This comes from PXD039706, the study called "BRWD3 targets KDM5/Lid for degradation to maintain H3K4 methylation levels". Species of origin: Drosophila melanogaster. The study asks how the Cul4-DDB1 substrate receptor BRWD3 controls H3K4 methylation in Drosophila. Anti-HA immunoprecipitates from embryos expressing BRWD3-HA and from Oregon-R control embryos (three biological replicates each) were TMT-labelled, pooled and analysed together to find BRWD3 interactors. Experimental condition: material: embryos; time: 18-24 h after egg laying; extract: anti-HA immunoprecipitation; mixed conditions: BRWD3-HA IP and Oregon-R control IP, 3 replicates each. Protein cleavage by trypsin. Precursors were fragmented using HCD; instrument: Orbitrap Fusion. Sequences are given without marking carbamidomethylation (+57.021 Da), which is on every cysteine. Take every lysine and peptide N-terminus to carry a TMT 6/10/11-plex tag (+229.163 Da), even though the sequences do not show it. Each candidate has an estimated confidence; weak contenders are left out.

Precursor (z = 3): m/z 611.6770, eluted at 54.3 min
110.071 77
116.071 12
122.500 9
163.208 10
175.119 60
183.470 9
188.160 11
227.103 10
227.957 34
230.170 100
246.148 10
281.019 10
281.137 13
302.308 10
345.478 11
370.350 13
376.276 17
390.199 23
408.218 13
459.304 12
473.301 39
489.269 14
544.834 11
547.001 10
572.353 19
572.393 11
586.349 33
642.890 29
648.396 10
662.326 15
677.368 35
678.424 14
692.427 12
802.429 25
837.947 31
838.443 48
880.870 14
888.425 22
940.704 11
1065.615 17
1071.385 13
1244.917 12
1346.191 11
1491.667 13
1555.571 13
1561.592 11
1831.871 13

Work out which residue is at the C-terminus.
Arginine (R)

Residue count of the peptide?
Number of residues: 11.

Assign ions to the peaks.
175.119: y1 +R
662.326: y5
888.425: y7 +PE
390.199: b1 +C
489.269: b2 +V
473.301: b4(2+) +VK
586.349: b6(2+) +PE
642.890: b7(2+) +I
692.427: b8(2+) +V
230.170: cleaved tag

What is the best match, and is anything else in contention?
CVVKPEIVCDR, 0.99

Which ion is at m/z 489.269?
The signal at m/z 489.269 corresponds to b2, namely the first 2 residues (CV), charge 1+.

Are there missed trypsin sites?
None present.

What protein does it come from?
Large ribosomal subunit protein mL53 (Q95S87), residues 67 to 77; the same sequence is also encoded elsewhere (other genes: 1).